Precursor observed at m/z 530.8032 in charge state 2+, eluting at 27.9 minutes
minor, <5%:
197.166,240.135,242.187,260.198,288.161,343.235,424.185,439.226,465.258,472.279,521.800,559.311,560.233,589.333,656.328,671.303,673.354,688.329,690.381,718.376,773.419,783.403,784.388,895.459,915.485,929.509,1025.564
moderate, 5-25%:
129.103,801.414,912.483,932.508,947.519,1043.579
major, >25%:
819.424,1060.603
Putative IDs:
#1 KLTESNQKL	almost certain
Modifications: none; Calculated mass: 1059.5924 Da; Precursor mass error: -0.5 ppm; Bond coverage: 8 of 8; Protein's organism: Homo sapiens; Precursor neutral mass: 1059.592 Da
Annotated peaks: 242.187 [b2] | 260.198 [y2] | 343.235 [b3] | 465.258 [b8^2+] | 472.279 [b4] | 521.800 [precursor-18^2+] | 559.311 [b5] | 589.333 [y5] | 656.328 [b6-17] | 673.354 [b6] | 718.376 [y6] | 773.419 [a7] | 783.403 [b7-18] | 784.388 [b7-17] | 801.414 [b7] | 819.424 [y7] | 912.483 [b8-17] | 915.485 [y8-17] | 929.509 [b8] | 932.508 [y8] | 1060.603 [precursor]

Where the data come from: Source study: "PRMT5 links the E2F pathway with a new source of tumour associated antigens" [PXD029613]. This sample is of Homo sapiens origin. Sample details: strain: HCT116; material: colon cancer cells. The analysis was done without digesting the sample with a protease. Measurements were performed with Orbitrap Fusion Lumos as the instrument.